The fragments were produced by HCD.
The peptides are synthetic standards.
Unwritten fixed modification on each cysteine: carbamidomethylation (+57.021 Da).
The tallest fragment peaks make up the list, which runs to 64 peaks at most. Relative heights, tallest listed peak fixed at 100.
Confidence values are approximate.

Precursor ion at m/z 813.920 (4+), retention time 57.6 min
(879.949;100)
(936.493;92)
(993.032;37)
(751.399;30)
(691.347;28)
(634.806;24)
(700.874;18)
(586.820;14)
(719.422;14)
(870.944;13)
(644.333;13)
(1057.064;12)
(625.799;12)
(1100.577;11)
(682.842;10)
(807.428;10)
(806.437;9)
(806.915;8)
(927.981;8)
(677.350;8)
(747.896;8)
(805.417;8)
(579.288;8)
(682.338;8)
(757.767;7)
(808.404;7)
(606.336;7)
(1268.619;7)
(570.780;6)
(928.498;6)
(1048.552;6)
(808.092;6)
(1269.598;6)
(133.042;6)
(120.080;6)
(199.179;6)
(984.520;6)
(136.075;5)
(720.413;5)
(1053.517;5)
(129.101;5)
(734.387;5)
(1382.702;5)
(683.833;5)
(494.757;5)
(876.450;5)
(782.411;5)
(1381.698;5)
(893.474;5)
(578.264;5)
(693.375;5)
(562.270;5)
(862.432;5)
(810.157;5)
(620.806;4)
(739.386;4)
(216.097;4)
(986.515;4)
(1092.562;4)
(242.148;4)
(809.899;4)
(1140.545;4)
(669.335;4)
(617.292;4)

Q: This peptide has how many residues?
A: Residues: 28.

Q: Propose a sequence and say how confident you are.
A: LQHLNLSSCSQLIEQTLDAIGQACRQLR
Conf.: confident, 99%
Next best: none in contention

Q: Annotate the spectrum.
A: 879.949 [y15++]; 936.493 [y16++]; 993.032 [y17++]; 751.399 [y13++]; 691.347 [b12++]; 634.806 [b11++]; 700.874 [y12++]; 586.820 [y10++]; 719.422 [b6]; 870.944 [y15-H2O++]; 644.333 [y11++]; 1057.064 [y18++]; 625.799 [b11-H2O++]; 1100.577 [y19++]; 682.842 [b12-NH3++]; 806.915 [y14-NH3++]; 927.981 [y16-NH3++]; 747.896 [b13++]; 682.338 [b12-H2O++]; 606.336 [b5]; 1268.619 [b11]; 570.780 [b10++]; 1048.552 [y18-NH3++]; 133.042 [imm. C(cam)]; 984.520 [y17-NH3++]; 1053.517 [b9]; 1382.702 [b12 M+1]; 494.757 [y8++]; 876.450 [b15++]; 1381.698 [b12]; 893.474 [b8]; 562.270 [b10-NH3++]; 216.097 [SQ internal]; 242.148 [b2]; 1140.545 [b10]

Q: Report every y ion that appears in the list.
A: y8, y10, y11, y12, y13, y15, y16, y17, y18 and y19.

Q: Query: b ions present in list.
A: b2, b5, b6, b8, b9, b10, b11, b12, b13 and b15.

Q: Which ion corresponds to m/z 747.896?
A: The peak at m/z 747.896 is b13++: the first 13 residues (LQHLNLSSCSQLI), charge 2+.